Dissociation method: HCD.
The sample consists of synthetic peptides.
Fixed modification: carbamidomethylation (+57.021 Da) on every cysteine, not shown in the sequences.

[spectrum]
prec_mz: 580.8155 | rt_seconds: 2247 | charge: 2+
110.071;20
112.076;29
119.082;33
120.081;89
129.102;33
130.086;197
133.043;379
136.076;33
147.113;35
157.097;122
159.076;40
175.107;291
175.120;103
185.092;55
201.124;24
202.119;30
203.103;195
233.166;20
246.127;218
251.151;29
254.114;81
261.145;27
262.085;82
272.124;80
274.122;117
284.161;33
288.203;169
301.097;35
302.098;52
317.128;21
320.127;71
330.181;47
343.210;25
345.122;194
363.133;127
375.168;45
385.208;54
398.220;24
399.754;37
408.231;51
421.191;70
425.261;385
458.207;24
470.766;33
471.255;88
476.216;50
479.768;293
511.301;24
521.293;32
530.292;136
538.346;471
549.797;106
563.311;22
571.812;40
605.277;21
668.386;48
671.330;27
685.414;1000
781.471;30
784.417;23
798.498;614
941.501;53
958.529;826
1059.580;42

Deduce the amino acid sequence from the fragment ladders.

The 2+ precursor at m/z 580.8155 corresponds to a neutral mass of 1159.616 Da.

The y ladder begins at 19.018 (water plus a proton) and is read from the C-terminus:
y1 175.120: +156.102 = R
y2 288.203: +113.083 = L/I
y3 425.261: +137.058 = H
y4 538.346: +113.085 = L/I
y5 685.414: +147.068 = F
y6 798.498: +113.084 = L/I
y7 958.529: +160.031 = C(+57.02)
y8 1059.580: +101.051 = T
What remains between the final y ion and the whole peptide (MH+)? 101.04 = T

b ions, from the N-terminus, starting at a proton (1.007):
b2 203.103: +202.096 = perhaps A + M, or T + T (order unknown)
b3 363.133: +160.030 = C(+57.02)
b4 476.216: +113.083 = L/I

Result: TTCLFLHLR, 1159.617 Da (calculated). The steps do not tell L from I, so the letters chosen there are not shown by the ladders.

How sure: confident
Marked peaks: 110.071 -> immonium H, 120.081 -> immonium F, 133.043 -> immonium C(cam), 175.107 -> a2, 175.120 -> y1, 185.092 -> b2-H2O, 203.103 -> b2, 246.127 -> int. CL-CO, 251.151 -> int. LH, 262.085 -> int. TC, 274.122 -> int. CL, 288.203 -> y2, 343.210 -> y5(2+), 345.122 -> b3-H2O, 363.133 -> b3, 375.168 -> int. TCL, 398.220 -> int. FLH, 399.754 -> y6(2+), 408.231 -> y3-NH3, 421.191 -> int. CLF, 425.261 -> y3, 458.207 -> b4-H2O, 471.255 -> y7-NH3(2+), 476.216 -> b4, 479.768 -> y7(2+), 511.301 -> int. LFLH, 530.292 -> y8(2+), 538.346 -> y4, 571.812 -> p-H2O(2+), 605.277 -> b5-H2O, 668.386 -> y5-NH3, 685.414 -> y5, 781.471 -> y6-NH3, 798.498 -> y6, 941.501 -> y7-NH3, 958.529 -> y7, 1059.580 -> y8